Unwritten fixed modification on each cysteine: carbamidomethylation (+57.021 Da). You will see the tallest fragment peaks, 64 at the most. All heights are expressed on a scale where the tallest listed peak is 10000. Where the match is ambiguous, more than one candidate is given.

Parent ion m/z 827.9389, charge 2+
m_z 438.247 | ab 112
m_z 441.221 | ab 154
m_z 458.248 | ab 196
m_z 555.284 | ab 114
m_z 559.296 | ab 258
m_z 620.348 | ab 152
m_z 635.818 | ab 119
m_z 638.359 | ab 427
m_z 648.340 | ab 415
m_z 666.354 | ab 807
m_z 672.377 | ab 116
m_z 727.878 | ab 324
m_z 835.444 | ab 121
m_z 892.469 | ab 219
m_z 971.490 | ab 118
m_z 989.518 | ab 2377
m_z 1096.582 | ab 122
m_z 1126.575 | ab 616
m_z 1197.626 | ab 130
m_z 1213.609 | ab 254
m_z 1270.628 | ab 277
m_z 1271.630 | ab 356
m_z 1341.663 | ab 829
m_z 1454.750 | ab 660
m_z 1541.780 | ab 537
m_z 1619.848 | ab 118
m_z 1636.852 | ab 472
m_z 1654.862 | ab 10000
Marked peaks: y3-NH3 441.221, y3 458.248, y9-NH3++ 555.284, y4 559.296, y11++ 635.818, a7 638.359, b7-H2O 648.340, b7 666.354, y5 672.377, y13++ 727.878, y6 835.444, y7 892.469, y8 989.518, b11 1096.582, y9 1126.575, b12 1197.626, y10 1213.609, y11 1270.628, y11 iso1 1271.630, y12 1341.663, y13 1454.750, y14 1541.780, parent 1654.862
Best match: LSIAGSHPGYLTPWR [confident]
Molecular formula: C77H115N21O20
Monoisotopic mass: 1653.8627 Da
Mass error: +0.3 ppm
Share of listed intensity explained: 95%
Bonds covered: 12 of 14
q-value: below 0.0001
Neutral mass: 1653.863 Da

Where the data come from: Peptides were produced with trypsin as the protease. Data acquired on timsTOF Pro.